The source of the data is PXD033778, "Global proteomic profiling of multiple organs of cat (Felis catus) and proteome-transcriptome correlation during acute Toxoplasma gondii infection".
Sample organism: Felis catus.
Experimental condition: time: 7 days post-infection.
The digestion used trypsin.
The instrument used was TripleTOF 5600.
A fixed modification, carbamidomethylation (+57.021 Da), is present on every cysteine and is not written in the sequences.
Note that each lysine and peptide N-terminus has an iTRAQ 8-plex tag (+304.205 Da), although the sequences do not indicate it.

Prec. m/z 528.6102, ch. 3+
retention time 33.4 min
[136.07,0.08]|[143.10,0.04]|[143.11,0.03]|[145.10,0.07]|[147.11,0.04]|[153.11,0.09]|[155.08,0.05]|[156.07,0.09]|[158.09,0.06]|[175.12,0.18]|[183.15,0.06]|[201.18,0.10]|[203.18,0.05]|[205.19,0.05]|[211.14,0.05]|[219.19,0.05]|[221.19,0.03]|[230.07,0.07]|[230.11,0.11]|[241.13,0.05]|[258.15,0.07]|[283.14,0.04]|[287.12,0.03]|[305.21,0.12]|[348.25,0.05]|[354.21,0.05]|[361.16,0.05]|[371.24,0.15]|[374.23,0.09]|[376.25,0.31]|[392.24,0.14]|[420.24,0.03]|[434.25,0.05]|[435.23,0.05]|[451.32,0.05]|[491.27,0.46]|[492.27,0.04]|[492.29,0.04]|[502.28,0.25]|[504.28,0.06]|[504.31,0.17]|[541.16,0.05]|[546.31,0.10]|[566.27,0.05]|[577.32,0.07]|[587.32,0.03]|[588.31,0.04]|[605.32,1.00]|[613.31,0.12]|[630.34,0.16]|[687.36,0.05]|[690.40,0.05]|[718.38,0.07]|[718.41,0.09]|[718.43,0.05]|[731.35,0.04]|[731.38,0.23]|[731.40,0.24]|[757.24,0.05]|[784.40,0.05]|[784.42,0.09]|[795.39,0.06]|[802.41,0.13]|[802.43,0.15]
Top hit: ADNLATQMLM(ox)R, likely or ADNLATQM(ox)LMR, long shot
The fragments leave the site open.
Protein: Dynamin-type G domain-containing protein (SRL, A0ABI7WE53)
Precursor neutral mass: 1582.809 Da
Fragment annotation under the best match: 158.09 y1-NH3; 175.12 y1; 258.15 y2-CH4SO; 348.25 a1; 371.24 y3-CH4SO; 376.25 b1; 435.23 y3; 491.27 b2; 502.28 y4-CH4SO; 566.27 y4; 577.32 a3; 587.32 b3-H2O; 605.32 b3; 690.40 a4; 718.41 b4; 731.38 y6-CH4SO; 795.39 y6